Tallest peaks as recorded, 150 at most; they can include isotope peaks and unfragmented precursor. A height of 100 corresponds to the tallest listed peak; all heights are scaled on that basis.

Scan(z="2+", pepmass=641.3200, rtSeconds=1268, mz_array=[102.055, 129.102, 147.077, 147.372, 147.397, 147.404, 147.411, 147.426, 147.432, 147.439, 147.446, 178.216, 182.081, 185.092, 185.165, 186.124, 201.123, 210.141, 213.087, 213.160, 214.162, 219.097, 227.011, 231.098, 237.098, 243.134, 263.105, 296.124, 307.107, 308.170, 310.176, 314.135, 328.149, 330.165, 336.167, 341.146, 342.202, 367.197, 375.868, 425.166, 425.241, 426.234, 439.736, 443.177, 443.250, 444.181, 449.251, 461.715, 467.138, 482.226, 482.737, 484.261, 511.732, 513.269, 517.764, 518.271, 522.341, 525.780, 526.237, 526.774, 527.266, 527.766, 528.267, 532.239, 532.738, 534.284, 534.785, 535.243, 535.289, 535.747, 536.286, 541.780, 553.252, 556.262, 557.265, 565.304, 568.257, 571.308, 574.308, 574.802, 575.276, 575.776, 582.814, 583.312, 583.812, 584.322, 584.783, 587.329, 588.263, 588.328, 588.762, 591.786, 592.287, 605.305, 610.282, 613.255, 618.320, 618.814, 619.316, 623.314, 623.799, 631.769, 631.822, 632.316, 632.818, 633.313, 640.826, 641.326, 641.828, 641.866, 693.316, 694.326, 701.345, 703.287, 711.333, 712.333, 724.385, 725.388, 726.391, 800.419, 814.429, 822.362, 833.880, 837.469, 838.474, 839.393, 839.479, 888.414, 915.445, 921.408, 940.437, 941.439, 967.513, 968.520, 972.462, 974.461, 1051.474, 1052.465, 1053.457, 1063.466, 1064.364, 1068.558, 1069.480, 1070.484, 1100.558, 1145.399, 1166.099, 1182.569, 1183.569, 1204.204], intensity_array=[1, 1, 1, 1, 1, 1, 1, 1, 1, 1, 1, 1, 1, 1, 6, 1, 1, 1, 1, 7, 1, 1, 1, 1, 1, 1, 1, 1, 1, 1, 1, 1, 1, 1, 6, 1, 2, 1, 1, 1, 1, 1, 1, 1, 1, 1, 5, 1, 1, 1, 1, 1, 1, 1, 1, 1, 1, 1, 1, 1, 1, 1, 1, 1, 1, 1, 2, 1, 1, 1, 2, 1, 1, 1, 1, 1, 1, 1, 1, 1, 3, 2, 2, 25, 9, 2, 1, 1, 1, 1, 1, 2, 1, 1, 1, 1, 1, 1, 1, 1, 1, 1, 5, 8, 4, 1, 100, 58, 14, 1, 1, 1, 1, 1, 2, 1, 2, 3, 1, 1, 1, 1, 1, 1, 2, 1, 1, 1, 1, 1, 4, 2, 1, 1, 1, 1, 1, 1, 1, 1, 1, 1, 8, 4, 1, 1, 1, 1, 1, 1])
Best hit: VLETQTQDGKY
Estimated confidence: 99%
Other contenders: none found
Theoretical neutral mass: 1280.6248 Da
Explained intensity: 18%
Fragment assignments: 632.316 precursor-H2O++, 1069.480 y9, 213.160 b2, 185.165 a2, 632.818 precursor-H2O++ 13C, 1070.484 y9 13C, 940.437 y8, 711.333 y6, 591.786 y10++, 941.439 y8 13C, 342.202 b3, 839.393 y7, 535.243 y9++, 1051.474 y9-H2O, 482.226 y4, 182.081 y1, 367.197 y3, 610.282 y5, 1182.569 y10, 526.237 y9-H2O++, 571.308 b5, 712.333 y6 13C, 693.316 y6-H2O, 972.462 b9, 592.287 y10++ 13C, 822.362 y7-NH3, 915.445 b8, 541.780 b10-H2O++, 443.250 b4, 310.176 y2, 102.055 immonium E, 535.747 y9++ 13C, 1183.569 y10 13C, 425.241 b4-H2O, 800.419 b7, 214.162 b2 13C, 461.715 y8-H2O++, 1100.558 b10
Probably mixed in: DPTEIHNRGQL (2+), giving 213.087 b2, 314.135 b3, 443.177 b4, 556.262 b5, 587.329 y5, 724.385 y6, 837.469 y7

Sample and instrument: Conditions of this sample: run type: standard. Fragmentation technique: HCD. Source: synthetic peptides.